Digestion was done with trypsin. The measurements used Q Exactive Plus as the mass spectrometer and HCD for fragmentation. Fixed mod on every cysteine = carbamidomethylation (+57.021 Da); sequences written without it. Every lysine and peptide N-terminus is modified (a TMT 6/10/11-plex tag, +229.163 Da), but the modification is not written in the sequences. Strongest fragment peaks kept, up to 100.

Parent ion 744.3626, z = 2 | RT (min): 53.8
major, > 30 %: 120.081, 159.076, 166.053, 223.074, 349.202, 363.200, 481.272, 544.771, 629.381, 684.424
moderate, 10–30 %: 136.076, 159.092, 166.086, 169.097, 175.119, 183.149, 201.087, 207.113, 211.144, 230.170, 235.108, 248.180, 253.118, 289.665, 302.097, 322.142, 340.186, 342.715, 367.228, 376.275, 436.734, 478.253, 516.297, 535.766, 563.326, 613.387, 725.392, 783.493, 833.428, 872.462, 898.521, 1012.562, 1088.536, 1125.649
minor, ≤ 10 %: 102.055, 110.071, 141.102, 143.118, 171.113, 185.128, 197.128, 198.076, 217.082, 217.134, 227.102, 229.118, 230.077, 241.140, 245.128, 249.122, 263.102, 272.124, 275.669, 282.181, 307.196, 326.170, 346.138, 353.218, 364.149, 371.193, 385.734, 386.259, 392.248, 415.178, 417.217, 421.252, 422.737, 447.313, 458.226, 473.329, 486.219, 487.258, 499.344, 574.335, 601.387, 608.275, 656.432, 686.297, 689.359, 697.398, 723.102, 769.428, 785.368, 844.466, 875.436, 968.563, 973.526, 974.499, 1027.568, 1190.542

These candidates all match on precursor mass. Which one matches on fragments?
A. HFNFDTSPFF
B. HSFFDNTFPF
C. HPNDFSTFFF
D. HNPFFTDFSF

HNPFFTDFSF, labeled D. Count the b and y ions that match: 2 for A, 2 for B, 2 for C and 10 for D.

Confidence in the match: 99%
Fragment matches: 166.086 is y1; 253.118 is y2; 367.228 is b1; 481.272 is b2; 725.392 is b4; 872.462 is b5; 436.734 is b5^2; 487.258 is b6^2; 1088.536 is b7; 544.771 is b7^2; 235.108 is y2-18; 478.253 is b6-18^2; 535.766 is b7-18^2; 697.398 is a4; 844.466 is a5; 346.138 is internal FTD-18; 364.149 is internal FTD; 608.275 is internal PFFTD; 110.071 is imm. H; 120.081 is imm. F; 230.170 is intact tag
Probably co-isolated: VEM[Oxidation]LDPLAEDWDANLTR/3 at m/z 745.04, with 175.119 is y1; 689.359 is y6; 833.428 is b5; 875.436 is y7; 1190.542 is y10